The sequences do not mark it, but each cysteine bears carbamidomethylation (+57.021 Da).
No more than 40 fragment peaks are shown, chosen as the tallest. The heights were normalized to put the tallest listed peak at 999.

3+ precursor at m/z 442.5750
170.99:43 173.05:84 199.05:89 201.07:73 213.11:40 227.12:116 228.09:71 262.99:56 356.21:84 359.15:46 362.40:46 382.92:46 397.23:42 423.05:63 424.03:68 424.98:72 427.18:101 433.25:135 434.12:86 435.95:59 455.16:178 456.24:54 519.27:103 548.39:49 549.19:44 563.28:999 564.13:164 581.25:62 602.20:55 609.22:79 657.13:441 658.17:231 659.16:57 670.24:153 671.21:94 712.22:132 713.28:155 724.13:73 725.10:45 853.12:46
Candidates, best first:
- KNLVFDGEYLK (0.98)
Monoisotopic mass: 1324.7027 Da; Error: +0.4 ppm; Share of listed intensity explained: 16%; Bonds covered: 5 of 10; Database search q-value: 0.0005; Observed mass: 1324.703 Da
Peaks accounted for:
- y3, 423.05
- y5, 609.22
- y6, 724.13
- b3, 356.21
- b4, 455.16
- b5, 602.20
- b6^2+, 359.15
- a4 or y7-H2O^2+, 427.18
- b4 isotope, 456.24

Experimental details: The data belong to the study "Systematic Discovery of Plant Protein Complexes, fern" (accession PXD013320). The sample was sourced from Ceratopteris richardii. Recorded for this sample: run type: fraction series; material: frond extract; extract: native extract, size exclusion chromatography. Protein cleavage by trypsin. For these measurements the instrument was Orbitrap Fusion. MS2 resolution: low (0.5 m/z tolerance).